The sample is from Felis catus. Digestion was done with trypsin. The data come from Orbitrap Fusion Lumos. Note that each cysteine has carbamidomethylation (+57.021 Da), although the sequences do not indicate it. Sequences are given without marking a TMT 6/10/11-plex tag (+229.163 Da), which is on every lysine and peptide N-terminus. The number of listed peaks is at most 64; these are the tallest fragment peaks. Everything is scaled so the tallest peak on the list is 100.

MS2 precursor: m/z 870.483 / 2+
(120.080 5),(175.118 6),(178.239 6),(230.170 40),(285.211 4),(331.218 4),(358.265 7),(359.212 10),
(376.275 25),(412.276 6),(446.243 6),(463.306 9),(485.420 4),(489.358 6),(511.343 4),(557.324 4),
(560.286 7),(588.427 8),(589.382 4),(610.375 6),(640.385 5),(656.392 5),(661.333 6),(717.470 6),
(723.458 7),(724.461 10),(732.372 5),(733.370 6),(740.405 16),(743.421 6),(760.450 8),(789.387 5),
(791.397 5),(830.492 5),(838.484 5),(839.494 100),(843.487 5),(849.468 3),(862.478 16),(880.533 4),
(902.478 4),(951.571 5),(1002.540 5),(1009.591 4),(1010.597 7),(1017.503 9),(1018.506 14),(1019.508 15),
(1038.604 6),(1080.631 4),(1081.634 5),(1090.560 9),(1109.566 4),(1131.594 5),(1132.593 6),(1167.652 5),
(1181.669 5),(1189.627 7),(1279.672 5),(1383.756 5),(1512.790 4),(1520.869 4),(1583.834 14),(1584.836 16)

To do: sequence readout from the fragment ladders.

Precursor m/z 870.483, charge 2+, neutral mass 1738.951 Da.

y ions, from the C-terminus, starting at water plus a proton (19.018):
y1 376.275: +357.257 = K(+229.16)
y2 463.306: +87.031 = S
y3 610.375: +147.069 = F
y4 723.458: +113.083 = L/I
y5 838.484: +115.026 = D
y6 951.571: +113.087 = L/I
Step from the final y ion to the whole peptide (MH+): 788.39 = a gap (residues unknown)

b ladder, read from the N-terminal end, beginning with a proton (1.007):
b1 359.212: +358.205 = E with the terminal +229.16
b2 446.243: +87.031 = S
b3 560.286: +114.043 = N
b4 661.333: +101.047 = T
b5 732.372: +71.039 = A
b6 789.387: +57.015 = G
b7 902.478: +113.091 = L/I
b8 1017.503: +115.025 = D

The peptide assignment is ESNTAGIDIFSK, for which the calculated mass is 1738.951 Da. Note that the steps do not separate L from I.

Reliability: near certain
Assignments: 120.080 imm. F; 230.170 cleaved tag; 331.218 a1; 358.265 y1-H2O; 359.212 b1; 376.275 y1; 446.243 b2; 463.306 y2; 560.286 b3; 610.375 y3; 661.333 b4; 723.458 y4; 732.372 b5; 789.387 b6; 838.484 y5; 902.478 b7; 951.571 y6; 1017.503 b8